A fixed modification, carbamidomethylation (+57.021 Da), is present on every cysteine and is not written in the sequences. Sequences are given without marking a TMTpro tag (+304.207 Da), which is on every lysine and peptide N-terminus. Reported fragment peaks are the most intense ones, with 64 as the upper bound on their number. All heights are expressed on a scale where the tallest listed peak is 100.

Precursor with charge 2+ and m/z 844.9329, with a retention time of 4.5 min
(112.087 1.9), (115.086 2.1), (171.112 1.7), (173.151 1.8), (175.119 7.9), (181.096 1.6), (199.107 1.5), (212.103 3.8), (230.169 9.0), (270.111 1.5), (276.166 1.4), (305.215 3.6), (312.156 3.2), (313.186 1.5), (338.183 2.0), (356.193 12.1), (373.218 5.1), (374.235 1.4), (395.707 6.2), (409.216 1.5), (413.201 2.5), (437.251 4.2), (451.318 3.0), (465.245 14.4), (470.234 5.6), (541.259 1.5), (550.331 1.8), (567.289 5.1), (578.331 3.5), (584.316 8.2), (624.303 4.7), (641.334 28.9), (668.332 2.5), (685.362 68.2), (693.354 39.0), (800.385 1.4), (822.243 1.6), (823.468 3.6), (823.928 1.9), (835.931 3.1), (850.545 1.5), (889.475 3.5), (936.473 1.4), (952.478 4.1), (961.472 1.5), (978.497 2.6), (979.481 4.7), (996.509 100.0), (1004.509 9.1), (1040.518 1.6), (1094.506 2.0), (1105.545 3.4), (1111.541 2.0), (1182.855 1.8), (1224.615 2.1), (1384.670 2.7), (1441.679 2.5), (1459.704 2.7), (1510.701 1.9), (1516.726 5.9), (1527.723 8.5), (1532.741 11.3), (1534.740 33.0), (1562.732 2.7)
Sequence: CLDPVDTPNPTR [very high]
Elemental formula: C65[13C]7H118N18[15N]2O24S | Monoisotopic mass: 1687.8524 Da | Intensity explained: 68% | Bonds covered: 9 of 11 | Protein match: Antileukoproteinase (SLPI, P03973) | Protein positions: 72-83 | Order not fixed by the main ion series: P4-V5, P8-N9
Identified fragments: 996.509 y9+, 685.362 y6+, 693.354 b3+, 465.245 b1+, 356.193 y3-NH3+, 1004.509 b6+, 584.316 y5+, 175.119 y1+, 470.234 y4-NH3+, 373.218 y3+, 567.289 y5-NH3+, 979.481 y9-NH3+, 437.251 a1+, 212.103 internal PN, 305.215 whole tag, 578.331 b2+, 889.475 b5+, 1105.545 b7+, 312.156 internal DPV, 835.931 precursor-H2O++, 978.497 y9-H2O+, 668.332 y6-NH3+, 413.201 internal PVDT, 1224.615 y11+, 1111.541 y10+, 1094.506 y10-NH3+, 112.087 imm(R-NH3), 550.331 a2+, 171.112 internal TP-CO, 181.096 internal TP-H2O, 199.107 internal TP, 800.385 y7+, 276.166 y2+

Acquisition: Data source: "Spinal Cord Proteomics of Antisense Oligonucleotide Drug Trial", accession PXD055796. The material is from Homo sapiens. Recorded for this sample: run type: fraction series; material: spinal cord tissue; extract: high-pH reversed-phase peptide fraction; fraction: 55. The digestion used trypsin. Acquired on Orbitrap Astral with HCD.